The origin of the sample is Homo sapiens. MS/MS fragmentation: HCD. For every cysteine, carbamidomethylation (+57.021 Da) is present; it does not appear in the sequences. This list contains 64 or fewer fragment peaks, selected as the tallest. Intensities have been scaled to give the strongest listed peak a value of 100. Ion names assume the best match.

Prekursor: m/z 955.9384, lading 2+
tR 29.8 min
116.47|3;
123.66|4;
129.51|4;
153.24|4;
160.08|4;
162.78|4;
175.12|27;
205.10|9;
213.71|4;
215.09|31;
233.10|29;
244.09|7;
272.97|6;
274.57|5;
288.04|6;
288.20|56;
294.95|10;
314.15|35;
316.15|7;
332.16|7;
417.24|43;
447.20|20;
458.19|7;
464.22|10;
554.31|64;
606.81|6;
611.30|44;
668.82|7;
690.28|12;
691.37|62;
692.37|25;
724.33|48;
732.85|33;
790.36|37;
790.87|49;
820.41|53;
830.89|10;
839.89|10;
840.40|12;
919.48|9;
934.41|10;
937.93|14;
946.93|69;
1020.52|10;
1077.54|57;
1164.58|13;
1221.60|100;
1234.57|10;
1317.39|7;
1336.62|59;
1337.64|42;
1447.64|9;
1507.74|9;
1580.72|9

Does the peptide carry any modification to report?
Modifications to report: none.

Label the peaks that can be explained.
175.12 [y(1) +R], 288.20 [y(2) +L], 417.24 [y(3) +E], 554.31 [y(4) +H], 691.37 [y(5) +H], 820.41 [y(6) +E], 919.48 [y(7) +V], 1020.52 [y(8) +T], 1077.54 [y(9) +G], 1164.58 [y(10) +S], 1221.60 [y(11) +G], 611.30 [y(11) 2+], 1336.62 [y(12) +D], 668.82 [y(12) 2+], 732.85 [y(13) 2+ +Q], 790.36 [y(14) 2+ +D], 839.89 [y(15) 2+ +V], 233.10 [b(2) +MT], 332.16 [b(3) +V], 447.20 [b(4) +D], 690.28 [b(6) +QD], 1447.64 [y(13)-NH3], 724.33 [y(13)-NH3 2+], 830.89 [y(15)-H2O 2+], 215.09 [b(2)-H2O], 314.15 [b(3)-H2O], 205.10 [a(2)], 946.93 [prec-H2O 2+], 244.09 [int(DQ)], 316.15 [int(TVD)], 458.19 [int(VDQD)], 840.40 [y(15) 2+ isotope]

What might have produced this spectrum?
- MTVDQDGSGTVEHHELR, probability 0.99

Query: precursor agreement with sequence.
The error is +1.8 ppm, given a calculated m/z of 955.9367.

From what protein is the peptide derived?
Grancalcin (GCA, P28676), residues 129 to 145.

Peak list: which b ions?
b2, b3, b4 and b6.

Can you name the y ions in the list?
y1, y2, y3, y4, y5, y6, y7, y8, y9, y10, y11, y12, y13, y14 and y15.